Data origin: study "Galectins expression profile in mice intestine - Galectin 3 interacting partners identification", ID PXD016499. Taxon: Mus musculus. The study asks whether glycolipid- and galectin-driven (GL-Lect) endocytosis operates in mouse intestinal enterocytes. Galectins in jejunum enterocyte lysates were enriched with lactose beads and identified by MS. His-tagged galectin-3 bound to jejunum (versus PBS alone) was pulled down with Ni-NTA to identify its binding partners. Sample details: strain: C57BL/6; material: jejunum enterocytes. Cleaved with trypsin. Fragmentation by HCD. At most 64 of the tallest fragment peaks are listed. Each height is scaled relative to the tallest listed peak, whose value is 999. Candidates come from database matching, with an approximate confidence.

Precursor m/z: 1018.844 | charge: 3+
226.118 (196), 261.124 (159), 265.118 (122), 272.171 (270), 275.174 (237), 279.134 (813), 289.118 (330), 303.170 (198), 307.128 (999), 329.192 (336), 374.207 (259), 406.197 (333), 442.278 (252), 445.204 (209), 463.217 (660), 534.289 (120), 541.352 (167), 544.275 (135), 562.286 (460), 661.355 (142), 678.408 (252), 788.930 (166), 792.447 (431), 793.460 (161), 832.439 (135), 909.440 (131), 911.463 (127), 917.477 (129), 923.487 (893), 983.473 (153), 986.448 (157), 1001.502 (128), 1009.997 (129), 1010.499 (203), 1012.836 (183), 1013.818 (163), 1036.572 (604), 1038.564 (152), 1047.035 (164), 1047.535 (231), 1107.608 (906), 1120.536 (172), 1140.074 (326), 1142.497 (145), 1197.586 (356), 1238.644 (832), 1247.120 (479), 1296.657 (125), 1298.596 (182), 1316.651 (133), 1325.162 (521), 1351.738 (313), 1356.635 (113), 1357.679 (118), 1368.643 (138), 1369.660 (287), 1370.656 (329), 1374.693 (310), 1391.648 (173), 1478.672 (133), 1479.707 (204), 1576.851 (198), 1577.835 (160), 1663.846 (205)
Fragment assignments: 272.171 (y2) | 329.192 (y3) | 442.278 (y4) | 541.352 (y5) | 678.408 (y6) | 792.447 (y7) | 923.487 (y8) | 1036.572 (y9) | 1107.608 (y10) | 1238.644 (y11) | 1351.738 (y12) | 1576.851 (y14) | 788.930 (y14^2+) | 1663.846 (y15) | 832.439 (y15^2+) | 1047.035 (y19^2+) | 1140.074 (y21^2+) | 1197.586 (y22^2+) | 1247.120 (y23^2+) | 1296.657 (y24^2+) | 1325.162 (y25^2+) | 1374.693 (y26^2+) | 307.128 (b2) | 406.197 (b3) | 463.217 (b4) | 562.286 (b5) | 661.355 (b6) | 1391.648 (b13) | 1478.672 (b14) | 1316.651 (y25-NH3^2+) | 289.118 (b2-H2O) | 445.204 (b4-H2O) | 544.275 (b5-H2O) | 1298.596 (b24-NH3^2+) | 279.134 (a2) | 534.289 (a5) | 1012.836 (precursor-H2O^3+) | 226.118 (internal-PQ) | 1047.535 (y19^2+ 13C)
Likeliest peptide: (ac)-TYVGVVDGEKEGDSPQLMAIMNHVLGPR
Estimated confidence: high
Calculated mass: 3053.4950 Da
Intensity explained: 76%
Cleavages seen: 20 of 27
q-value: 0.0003
Protein: Villin-1 (Vil1, Q62468)
Protein positions: 206-233
Measured neutral mass: 3053.510 Da
Order taken from the database: T1-Y2, G8-E9, K10-D13, P15-Q16, P27-R28